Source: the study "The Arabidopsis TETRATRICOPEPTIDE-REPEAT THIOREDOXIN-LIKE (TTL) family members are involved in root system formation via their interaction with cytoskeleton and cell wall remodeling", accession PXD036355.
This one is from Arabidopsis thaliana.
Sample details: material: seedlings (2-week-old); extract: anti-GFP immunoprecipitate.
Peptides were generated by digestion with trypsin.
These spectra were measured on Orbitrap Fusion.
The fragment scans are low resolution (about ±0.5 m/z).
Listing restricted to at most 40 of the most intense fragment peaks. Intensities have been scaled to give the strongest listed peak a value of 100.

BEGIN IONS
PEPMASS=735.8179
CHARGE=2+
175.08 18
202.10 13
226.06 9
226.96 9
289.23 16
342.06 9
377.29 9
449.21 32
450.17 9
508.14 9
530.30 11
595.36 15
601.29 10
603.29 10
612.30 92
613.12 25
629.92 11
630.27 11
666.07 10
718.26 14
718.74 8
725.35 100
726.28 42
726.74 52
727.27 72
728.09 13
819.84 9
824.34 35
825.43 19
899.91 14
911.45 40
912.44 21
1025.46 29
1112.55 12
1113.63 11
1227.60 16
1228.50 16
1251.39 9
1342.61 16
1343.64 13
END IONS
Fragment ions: 175.08 y1 | 289.23 y2 | 449.21 y3 | 612.30 y4 | 725.35 y5 | 824.34 y6 | 911.45 y7 | 1025.46 y8 | 1112.55 y9 | 1227.60 y10 | 1342.61 y11 | 226.06 b2-H2O | 342.06 b3-NH3 | 630.27 b6-NH3 | 727.27 precursor-H2O^2 | 450.17 y3 M+1 | 613.12 y4 M+1 | 726.28 y5 M+1 | 825.43 y6 M+1 | 912.44 y7 M+1 | 1343.64 y11 M+1
Peptide: QDDSNSVLYC(cam)NR (99%)
Formula: C58H91N19O24S | Calculated mass: 1469.6205 Da | Mass error: +0.5 ppm | Matched intensity: 72% | Backbone bonds with an ion: 11 of 11 | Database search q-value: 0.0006 | Source protein: Inactive TPR repeat-containing thioredoxin TTL3 (TTL3, Q9SIN1) | Location: 487-498 | Measured neutral mass: 1469.621 Da